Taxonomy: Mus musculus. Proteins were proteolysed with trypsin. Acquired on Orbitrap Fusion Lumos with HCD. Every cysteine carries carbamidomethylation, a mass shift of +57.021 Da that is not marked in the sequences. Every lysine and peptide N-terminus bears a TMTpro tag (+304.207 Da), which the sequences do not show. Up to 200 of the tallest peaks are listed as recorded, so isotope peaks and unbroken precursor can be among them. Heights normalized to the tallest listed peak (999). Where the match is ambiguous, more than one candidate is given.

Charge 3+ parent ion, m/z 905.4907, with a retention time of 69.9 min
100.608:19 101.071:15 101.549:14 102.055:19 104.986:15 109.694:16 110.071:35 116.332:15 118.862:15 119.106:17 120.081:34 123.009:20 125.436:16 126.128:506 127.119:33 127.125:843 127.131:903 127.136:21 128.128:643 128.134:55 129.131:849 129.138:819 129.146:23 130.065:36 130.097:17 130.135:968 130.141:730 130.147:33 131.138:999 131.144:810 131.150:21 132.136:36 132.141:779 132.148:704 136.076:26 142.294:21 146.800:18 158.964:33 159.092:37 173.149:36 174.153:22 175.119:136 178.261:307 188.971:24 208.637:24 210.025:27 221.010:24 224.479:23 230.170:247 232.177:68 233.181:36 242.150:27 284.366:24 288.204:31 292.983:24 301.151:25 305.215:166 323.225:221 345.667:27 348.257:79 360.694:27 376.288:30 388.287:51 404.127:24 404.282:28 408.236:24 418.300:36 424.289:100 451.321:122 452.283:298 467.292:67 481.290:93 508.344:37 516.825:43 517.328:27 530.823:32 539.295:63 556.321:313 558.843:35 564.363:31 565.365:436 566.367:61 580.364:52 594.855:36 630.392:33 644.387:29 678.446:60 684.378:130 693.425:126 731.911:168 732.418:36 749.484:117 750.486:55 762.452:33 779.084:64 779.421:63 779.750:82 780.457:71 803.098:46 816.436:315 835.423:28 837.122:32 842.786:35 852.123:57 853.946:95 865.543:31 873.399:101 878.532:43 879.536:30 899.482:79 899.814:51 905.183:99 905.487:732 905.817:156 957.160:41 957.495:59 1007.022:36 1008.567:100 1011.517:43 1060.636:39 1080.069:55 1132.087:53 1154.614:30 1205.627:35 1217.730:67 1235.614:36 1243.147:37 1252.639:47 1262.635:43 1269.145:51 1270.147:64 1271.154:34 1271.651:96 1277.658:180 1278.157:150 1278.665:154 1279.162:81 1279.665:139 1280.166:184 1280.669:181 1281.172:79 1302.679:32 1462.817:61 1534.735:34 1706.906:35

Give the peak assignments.
reporter at 131.14, reporter at 130.14, reporter at 127.13, reporter at 129.13, reporter at 127.13, reporter at 129.14, reporter at 131.14, reporter at 132.14, p^3 at 905.49, reporter at 130.14, reporter at 132.15, reporter at 128.13, reporter at 126.13, b2 at 565.37, y5 at 556.32, b1 at 452.28, y10^2 at 731.91, tag ion at 305.22, p^3 M+1 at 905.82, y1 at 175.12, y6 at 684.38, b3 at 693.43, a1 at 424.29, b6 at 1008.57, y12^2 at 853.95, p-H2O^3 at 899.48, b4 at 780.46, y8 at 1217.73, y5-NH3 at 539.30, y10 at 1462.82, b2 M+1 at 566.37, b13^2 at 1080.07, reporter at 128.13, y17^2 at 1132.09, p-H2O^3 M+1 at 899.81, b8 at 1252.64, y15^2 at 1011.52, y10^2 M+1 at 732.42, b8-NH3 at 1235.61, reporter at 132.14, y7^2 at 558.84, immonium F at 120.08, reporter at 130.15, reporter at 127.12, b4-H2O at 762.45, y2 at 288.20, LQ internal at 242.15, reporter at 129.15, reporter at 131.15, reporter at 127.14, immonium E at 102.06, immonium Q at 101.07

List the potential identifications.
FLQSLDEDNMTKQPGNLR (0.99)

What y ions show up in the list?
y1, y2, y5, y6, y7, y8, y10, y12, y15 and y17.

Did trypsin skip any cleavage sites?
1 (after K12).

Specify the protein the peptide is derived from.
Serine/threonine-protein kinase TNNI3K (Tnni3k, Q5GIG6), residues 611 to 628.